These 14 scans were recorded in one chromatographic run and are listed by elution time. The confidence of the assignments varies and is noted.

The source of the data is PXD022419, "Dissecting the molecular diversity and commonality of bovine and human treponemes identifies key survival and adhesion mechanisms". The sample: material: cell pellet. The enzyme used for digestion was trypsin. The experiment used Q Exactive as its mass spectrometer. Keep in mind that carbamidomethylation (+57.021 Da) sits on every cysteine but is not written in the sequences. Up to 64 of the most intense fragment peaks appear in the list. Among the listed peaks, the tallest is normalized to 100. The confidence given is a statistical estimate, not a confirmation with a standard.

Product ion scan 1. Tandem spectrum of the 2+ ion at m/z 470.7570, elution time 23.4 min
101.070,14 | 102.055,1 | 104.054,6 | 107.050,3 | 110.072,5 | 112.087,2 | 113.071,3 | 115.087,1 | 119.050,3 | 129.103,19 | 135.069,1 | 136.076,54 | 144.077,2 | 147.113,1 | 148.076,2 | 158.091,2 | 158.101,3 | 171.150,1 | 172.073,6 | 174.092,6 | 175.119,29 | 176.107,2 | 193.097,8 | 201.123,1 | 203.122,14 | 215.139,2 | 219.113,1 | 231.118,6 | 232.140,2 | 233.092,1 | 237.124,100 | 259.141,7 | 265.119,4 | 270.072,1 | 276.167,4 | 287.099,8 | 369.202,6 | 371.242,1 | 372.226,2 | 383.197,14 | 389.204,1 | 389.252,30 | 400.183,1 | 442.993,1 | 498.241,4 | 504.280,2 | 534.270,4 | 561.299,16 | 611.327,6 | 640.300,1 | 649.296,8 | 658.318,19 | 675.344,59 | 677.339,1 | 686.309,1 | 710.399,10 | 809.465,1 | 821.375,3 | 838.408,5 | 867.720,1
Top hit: MVVLEHGR
Posterior probability: 99%
Neutral mass: 939.499 Da
Fragment ions:
Imm-E	102.055
Imm-M	104.054
Imm-H	110.072
Imm-R-NH3	112.087
y1-NH3	158.091
y1	175.119
a2	203.122
b2	231.118
y2	232.140
y3	369.202
y4	498.241
y5	611.327
y6	710.399
y7	809.465
Likely interfering peptide: TYNGDLTR/2 at m/z 470.23, with b2 265.119, y2 276.167, y3 389.252, y4 504.280, y5 561.299, y6 675.344, y7 838.408

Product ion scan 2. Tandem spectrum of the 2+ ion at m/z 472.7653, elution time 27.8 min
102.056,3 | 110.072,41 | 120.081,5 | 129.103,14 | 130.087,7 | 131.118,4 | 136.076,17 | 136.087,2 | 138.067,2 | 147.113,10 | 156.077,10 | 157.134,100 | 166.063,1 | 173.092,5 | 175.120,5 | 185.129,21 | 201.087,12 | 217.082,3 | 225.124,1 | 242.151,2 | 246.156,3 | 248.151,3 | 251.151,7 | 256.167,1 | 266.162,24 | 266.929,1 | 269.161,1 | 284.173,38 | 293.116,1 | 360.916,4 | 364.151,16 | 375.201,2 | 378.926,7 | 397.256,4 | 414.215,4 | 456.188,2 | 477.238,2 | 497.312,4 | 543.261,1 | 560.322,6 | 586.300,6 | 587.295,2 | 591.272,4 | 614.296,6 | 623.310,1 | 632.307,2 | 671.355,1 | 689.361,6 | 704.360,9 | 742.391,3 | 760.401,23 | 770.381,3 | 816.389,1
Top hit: AIAEYIHK
Posterior probability: 99%
Neutral mass: 943.516 Da
Fragment ions:
Imm-E	102.056
Imm-H	110.072
y1-H2O	129.103
y1-NH3	130.087
Imm-Y	136.076
y1	147.113
a2	157.134
int AE-CO	173.092
b2	185.129
int AE	201.087
int IH	251.151
b3	256.167
y2-H2O	266.162
y2	284.173
int EY	293.116
int AEY	364.151
y3	397.256
int YIH	414.215
int IAEY	477.238
int EYIH	543.261
y4	560.322
y5-H2O	671.355
y5	689.361
y6-H2O	742.391
y6	760.401

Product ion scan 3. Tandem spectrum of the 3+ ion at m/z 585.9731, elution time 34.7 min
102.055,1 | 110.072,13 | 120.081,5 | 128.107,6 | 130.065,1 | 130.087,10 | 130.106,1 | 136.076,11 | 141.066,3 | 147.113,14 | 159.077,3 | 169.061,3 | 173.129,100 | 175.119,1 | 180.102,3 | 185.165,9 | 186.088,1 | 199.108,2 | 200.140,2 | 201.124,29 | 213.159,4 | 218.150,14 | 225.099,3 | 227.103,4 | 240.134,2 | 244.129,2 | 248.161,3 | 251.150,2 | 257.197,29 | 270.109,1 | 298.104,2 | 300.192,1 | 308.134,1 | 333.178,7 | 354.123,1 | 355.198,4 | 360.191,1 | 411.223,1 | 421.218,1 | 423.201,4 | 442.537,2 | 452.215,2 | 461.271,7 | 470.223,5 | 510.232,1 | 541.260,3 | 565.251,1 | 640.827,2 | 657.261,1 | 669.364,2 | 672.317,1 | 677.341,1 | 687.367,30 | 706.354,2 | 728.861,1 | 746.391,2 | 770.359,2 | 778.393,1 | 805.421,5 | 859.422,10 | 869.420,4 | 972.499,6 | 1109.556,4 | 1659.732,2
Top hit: SLVLM[Oxidation]SHLGDPEKDAK
Posterior probability: 99%
Neutral mass: 1754.897 Da
Fragment ions:
Imm-E	102.055
Imm-H	110.072
y1-NH3	130.087
y1	147.113
a2	173.129
int LV-CO	185.165
int PE-CO	199.108
y2-H2O	200.140
b2	201.124
int LV	213.159
y2	218.150
int SH	225.099
int PE	227.103
int KD	244.129
int HL	251.150
int GDP	270.109
b3	300.192
y3	333.178
int PEK	355.198
int HLGD	423.201
y4	461.271
int DPEK	470.223
int PEKDA	541.260
y6-H2O	669.364
y12++	672.317
y6	687.367
y13++	728.861
y14-CH4SO++	746.391
y14++	778.393
y8	859.422
y9	972.499
y10	1109.556

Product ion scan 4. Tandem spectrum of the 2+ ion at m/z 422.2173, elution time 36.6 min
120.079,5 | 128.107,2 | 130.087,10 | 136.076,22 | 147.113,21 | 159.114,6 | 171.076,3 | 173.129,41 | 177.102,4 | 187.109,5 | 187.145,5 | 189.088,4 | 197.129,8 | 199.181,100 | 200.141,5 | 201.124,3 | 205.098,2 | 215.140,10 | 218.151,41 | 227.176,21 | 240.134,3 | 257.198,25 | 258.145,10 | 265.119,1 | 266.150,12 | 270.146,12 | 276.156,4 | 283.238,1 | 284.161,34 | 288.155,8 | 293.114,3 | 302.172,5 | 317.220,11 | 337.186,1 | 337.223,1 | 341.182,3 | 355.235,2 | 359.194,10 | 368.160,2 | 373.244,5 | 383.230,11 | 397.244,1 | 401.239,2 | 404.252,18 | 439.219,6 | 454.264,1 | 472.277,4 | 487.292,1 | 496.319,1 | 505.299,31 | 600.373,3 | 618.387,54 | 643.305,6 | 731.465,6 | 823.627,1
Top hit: SLGFYEK
Posterior probability: 95%
Neutral mass: 842.420 Da
Fragment ions:
Imm-F	120.079
y1-NH3	130.087
Imm-Y	136.076
y1	147.113
a2	173.129
b2	201.124
b3-H2O	240.134
b3	258.145
y2	276.156
int GFY	368.160
y3	439.219
y5	643.305

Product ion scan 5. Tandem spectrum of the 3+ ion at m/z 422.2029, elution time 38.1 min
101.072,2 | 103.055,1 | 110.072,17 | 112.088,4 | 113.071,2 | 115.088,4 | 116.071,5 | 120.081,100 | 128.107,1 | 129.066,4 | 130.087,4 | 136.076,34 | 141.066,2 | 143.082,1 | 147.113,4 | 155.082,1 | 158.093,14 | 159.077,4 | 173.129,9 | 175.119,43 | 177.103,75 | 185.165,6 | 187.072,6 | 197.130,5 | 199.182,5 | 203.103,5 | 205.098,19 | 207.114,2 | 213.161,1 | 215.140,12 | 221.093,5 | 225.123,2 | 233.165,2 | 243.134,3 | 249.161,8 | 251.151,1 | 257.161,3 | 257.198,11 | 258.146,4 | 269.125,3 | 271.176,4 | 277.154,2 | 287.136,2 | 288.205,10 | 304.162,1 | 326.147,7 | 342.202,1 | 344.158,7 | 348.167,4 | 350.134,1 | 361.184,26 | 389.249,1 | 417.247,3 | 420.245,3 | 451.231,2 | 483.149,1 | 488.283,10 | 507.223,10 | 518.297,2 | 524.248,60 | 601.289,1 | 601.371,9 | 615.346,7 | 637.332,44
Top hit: NTPGFFTHGMR
Posterior probability: 60%
Neutral mass: 1263.587 Da
Fragment ions:
Imm-H	110.072
Imm-R-NH3	112.088
Imm-F	120.081
y1-NH3	158.093
y1	175.119
y5	601.289

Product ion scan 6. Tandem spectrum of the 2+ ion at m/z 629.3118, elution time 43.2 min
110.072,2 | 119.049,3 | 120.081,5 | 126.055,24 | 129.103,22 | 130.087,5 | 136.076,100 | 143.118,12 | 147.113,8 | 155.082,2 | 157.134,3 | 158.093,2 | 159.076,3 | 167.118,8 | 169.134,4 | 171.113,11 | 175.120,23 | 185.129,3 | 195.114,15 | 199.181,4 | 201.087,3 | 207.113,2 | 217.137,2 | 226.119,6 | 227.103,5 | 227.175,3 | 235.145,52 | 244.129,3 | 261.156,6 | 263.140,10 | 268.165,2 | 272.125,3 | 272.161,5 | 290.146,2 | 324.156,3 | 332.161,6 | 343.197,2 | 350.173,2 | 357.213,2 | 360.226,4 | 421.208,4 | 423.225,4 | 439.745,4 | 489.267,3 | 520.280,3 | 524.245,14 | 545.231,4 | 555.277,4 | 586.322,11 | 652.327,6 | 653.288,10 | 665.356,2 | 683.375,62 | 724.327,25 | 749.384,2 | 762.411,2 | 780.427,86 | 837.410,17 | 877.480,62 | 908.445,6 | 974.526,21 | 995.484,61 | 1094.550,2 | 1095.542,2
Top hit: YVSALAEAYDR
Posterior probability: 99%
Neutral mass: 1256.609 Da
Fragment ions:
Imm-Y	136.076
int AL-CO	157.134
y1-NH3	158.093
int SA	159.076
y1	175.120
int AL	185.129
int AE	201.087
a2	235.145
b2	263.140
int AEA	272.125
int SAL	272.161
y2	290.146
b3-H2O	332.161
int SALA	343.197
b3	350.173
b4	421.208
y4	524.245
y5	653.288
y6	724.327
y7	837.410
y8	908.445
y9	995.484
y10	1094.550

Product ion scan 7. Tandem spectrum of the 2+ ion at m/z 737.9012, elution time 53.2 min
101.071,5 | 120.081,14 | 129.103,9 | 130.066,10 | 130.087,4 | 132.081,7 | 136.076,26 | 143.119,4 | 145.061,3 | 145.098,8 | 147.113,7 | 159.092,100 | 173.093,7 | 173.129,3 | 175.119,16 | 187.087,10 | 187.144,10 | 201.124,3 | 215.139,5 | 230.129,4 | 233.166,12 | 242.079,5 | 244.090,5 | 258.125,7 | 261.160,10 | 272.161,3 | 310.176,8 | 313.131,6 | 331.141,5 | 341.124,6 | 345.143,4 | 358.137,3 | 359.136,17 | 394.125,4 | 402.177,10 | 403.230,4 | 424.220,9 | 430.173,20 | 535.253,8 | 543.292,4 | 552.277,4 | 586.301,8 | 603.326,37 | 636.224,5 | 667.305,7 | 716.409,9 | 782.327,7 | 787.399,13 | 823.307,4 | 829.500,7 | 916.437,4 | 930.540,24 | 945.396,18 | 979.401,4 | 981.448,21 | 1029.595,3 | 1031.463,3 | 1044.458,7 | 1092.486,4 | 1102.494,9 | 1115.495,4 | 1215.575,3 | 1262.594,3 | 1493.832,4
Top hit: TAGDTVTLIPPAYR
Posterior probability: 99%
Neutral mass: 1473.788 Da
Fragment ions:
Imm-Y	136.076
a2	145.098
b2	173.093
y1	175.119
b4	345.143
y5-NH3	586.301
y5	603.326
y6	716.409
y7	829.500
y8	930.540
y9	1029.595

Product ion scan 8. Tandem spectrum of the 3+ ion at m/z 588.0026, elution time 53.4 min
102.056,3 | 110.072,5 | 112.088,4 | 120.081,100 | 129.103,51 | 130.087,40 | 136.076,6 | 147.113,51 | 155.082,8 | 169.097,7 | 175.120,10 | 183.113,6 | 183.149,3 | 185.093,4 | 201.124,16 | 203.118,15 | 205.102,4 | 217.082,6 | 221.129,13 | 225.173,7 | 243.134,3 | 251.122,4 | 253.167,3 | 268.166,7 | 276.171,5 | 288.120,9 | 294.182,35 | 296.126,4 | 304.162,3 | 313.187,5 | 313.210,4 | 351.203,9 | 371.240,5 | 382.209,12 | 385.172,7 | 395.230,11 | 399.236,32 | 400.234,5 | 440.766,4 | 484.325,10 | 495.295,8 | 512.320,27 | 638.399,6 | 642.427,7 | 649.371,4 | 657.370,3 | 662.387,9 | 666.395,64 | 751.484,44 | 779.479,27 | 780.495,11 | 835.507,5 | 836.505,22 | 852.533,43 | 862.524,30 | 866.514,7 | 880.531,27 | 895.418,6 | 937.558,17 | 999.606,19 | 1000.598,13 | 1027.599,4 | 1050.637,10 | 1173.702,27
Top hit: EVPSEAVIASHQLLLR
Posterior probability: 90%
Neutral mass: 1760.986 Da
Fragment ions:
a1	102.056
Imm-H	110.072
Imm-R-NH3	112.088
y1	175.120
a2	201.124
y5-NH3++	313.210
y5	642.427
y12-H2O++	666.395
y6	779.479
y7	866.514
y8	937.558
y9	1050.637
Likely interfering peptide: RIEIPGLTFK/2 at m/z 587.36, with y1 147.113, y2 294.182, y3 395.230, b3 399.236, b4 512.320, y6 662.387

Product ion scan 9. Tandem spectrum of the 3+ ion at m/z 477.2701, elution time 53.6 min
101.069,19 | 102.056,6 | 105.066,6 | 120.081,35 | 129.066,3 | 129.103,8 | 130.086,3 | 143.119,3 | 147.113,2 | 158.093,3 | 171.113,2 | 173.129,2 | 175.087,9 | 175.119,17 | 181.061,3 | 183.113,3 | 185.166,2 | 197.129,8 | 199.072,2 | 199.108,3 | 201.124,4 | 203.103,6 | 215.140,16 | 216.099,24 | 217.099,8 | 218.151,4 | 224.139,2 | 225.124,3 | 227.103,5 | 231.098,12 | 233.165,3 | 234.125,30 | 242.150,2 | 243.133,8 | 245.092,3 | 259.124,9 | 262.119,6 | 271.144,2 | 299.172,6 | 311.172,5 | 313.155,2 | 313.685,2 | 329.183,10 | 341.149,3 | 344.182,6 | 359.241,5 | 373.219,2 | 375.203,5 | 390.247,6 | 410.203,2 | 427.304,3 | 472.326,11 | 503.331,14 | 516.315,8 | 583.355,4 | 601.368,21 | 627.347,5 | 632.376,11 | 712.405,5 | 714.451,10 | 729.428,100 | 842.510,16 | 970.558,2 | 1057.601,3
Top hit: TELVTELQGLQAK
Posterior probability: 90%
Neutral mass: 1428.788 Da
Fragment ions:
Imm-E	102.056
y1-H2O	129.103
y1-NH3	130.086
y1	147.113
y2-NH3	201.124
a2	203.103
y2	218.151
b2	231.098
y3-NH3	329.183
b3	344.182
y5	516.315
y6-NH3	627.347
Likely interfering peptide: NFLSQLPELSKR/3 at m/z 477.94, with y1 175.119, b2 262.119, b3 375.203, y3 390.247, y4 503.331, y5 632.376, y6 729.428, y7 842.510, y9 1057.601

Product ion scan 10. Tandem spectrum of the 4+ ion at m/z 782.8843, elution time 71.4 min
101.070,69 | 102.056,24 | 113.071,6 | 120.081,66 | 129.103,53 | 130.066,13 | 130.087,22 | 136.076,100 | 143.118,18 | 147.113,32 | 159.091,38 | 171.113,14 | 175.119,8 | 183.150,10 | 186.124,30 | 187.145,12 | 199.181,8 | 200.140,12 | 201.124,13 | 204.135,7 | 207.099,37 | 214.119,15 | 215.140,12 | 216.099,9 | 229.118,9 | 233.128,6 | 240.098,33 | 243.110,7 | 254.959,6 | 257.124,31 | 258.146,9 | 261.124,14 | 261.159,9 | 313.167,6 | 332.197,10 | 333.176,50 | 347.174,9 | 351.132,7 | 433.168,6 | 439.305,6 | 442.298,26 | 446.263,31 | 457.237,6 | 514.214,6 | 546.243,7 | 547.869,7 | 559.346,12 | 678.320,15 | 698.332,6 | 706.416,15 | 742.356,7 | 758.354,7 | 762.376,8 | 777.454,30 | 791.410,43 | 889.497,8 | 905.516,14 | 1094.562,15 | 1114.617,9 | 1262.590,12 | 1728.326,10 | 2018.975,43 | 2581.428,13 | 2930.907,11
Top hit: YPLDSEKYPGWSQVEQQGMQAFLIGEK
Posterior probability: 90%
Neutral mass: 3127.508 Da
Fragment ions:
Imm-Q	101.070
Imm-E	102.056
Imm-F	120.081
y1-H2O	129.103
y1-NH3	130.087
Imm-Y	136.076
int IG-CO	143.118
y1	147.113
Imm-W	159.091
int IG	171.113
int LD-CO	201.124
int SQ	216.099
int LD	229.118
a2	233.128
int QQ	257.124
y2-H2O	258.146
b2	261.124
int FL	261.159
int AFL	332.197
y3	333.176
int QAF	347.174
y4	446.263
y5	559.346
y6	706.416
y7	777.454
y8	905.516
y18-NH3	2018.975

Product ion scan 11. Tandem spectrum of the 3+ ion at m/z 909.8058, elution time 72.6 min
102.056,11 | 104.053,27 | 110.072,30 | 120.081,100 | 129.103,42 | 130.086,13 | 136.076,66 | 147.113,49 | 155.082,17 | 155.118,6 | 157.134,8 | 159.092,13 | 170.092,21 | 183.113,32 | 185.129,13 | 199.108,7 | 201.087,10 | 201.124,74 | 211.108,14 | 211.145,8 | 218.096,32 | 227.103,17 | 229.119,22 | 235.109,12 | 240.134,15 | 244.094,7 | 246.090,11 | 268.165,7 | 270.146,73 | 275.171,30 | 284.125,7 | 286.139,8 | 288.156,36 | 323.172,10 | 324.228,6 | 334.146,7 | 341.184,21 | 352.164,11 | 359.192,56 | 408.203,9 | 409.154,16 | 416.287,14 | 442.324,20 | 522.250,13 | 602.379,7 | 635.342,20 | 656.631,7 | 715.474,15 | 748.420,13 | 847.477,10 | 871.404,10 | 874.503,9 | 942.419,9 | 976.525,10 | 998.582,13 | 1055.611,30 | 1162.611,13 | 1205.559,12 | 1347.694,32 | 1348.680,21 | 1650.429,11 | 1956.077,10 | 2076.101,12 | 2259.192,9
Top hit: EVGMNNSVIHVDFMVGGPELSVIGVK
Posterior probability: 90%
Neutral mass: 2726.396 Da
Fragment ions:
a1	102.056
Imm-M	104.053
Imm-H	110.072
Imm-F	120.081
y1-H2O	129.103
y1-NH3	130.086
y1	147.113
a2	201.124
b2-H2O	211.108
b2	229.119
int GPE	284.125
b3	286.139
int HVD	352.164
y4	416.287
y6	602.379
y7	715.474
y10	998.582
y11	1055.611
Likely interfering peptide: SSLAIGQWEVILNSSSK/2 at m/z 909.99, with b3 288.156, b4 359.192, y5 522.250, y7 748.420, y10 1162.611, y12 1347.694

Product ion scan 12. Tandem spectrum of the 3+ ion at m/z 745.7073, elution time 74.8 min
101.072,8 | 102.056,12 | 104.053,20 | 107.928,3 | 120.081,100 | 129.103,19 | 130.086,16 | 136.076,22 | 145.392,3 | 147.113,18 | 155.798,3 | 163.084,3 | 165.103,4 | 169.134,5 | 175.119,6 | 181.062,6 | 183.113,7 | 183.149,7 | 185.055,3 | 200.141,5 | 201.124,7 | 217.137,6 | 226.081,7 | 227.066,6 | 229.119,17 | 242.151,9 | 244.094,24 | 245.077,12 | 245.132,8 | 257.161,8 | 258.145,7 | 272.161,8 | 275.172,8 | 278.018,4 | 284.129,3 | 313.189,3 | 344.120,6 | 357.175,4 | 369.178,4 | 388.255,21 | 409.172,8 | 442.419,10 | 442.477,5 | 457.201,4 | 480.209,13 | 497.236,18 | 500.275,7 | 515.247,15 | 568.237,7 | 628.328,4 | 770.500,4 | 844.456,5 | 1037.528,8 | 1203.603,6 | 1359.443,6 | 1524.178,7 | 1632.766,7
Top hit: QDISAIMIDEFQDNNILQK
Posterior probability: 90%
Neutral mass: 2234.100 Da
Fragment ions:
a1	101.072
Imm-E	102.056
Imm-M	104.053
Imm-F	120.081
y1-H2O	129.103
y1-NH3	130.086
y1	147.113
int IS-H2O	183.113
int IS	201.124
int IM-CO	217.137
b2-H2O	226.081
b2-NH3	227.066
int DI	229.119
int LQ	242.151
b2	244.094
int DE	245.077
int IM	245.132
y2-H2O	257.161
y2-NH3	258.145
int ISA	272.161
y2	275.172
int DNN	344.120
b3	357.175
y3	388.255
b5-H2O	497.236
b5	515.247
b6	628.328
y7	844.456

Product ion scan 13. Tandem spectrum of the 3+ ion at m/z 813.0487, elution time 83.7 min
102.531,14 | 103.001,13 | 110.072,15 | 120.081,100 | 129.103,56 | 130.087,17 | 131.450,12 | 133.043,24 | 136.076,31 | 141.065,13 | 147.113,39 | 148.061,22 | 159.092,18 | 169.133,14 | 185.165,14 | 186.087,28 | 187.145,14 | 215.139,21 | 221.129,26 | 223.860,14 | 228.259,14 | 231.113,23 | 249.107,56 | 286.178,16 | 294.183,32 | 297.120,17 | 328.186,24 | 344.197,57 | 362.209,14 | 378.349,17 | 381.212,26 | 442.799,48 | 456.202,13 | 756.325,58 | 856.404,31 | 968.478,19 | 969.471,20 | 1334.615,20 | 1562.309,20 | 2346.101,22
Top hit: FTLAFMCAQGQDVLVDMESFK
Posterior probability: 90%
Neutral mass: 2436.124 Da
Fragment ions:
Imm-F	120.081
y1-H2O	129.103
y1-NH3	130.087
Imm-C(cam)	133.043
y1	147.113
a2	221.129
b2-H2O	231.113
int TLA	286.178
y2	294.183
int DVL	328.186
b3-H2O	344.197
b3	362.209
y3	381.212
y6	756.325
y8	968.478

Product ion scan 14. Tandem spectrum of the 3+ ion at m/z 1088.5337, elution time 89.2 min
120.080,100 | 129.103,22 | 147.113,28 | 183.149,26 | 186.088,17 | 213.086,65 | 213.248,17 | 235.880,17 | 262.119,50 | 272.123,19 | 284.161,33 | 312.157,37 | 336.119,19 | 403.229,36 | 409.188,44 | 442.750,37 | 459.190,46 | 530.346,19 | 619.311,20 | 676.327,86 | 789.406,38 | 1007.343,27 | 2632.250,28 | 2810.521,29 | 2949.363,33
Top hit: FNFLYGDVFPIPDVMVSEM[Oxidation]GSLIGTDGQAK
Posterior probability: 35%
Runners-up: FNFLYGDVFPIPDVM[Oxidation]VSEMGSLIGTDGQAK (20%)
Localization is not certain.
Neutral mass: 3262.579 Da
Fragment ions (top candidate):
Imm-F	120.080
y1-H2O	129.103
y1	147.113
int GQ	186.088
int PD	213.086
b2	262.119
int GDV	272.123
int PDV	312.157
int YGD	336.119
y4	403.229
b3	409.188
y9-H2O++	442.750
y6	619.311
y7	676.327
y8	789.406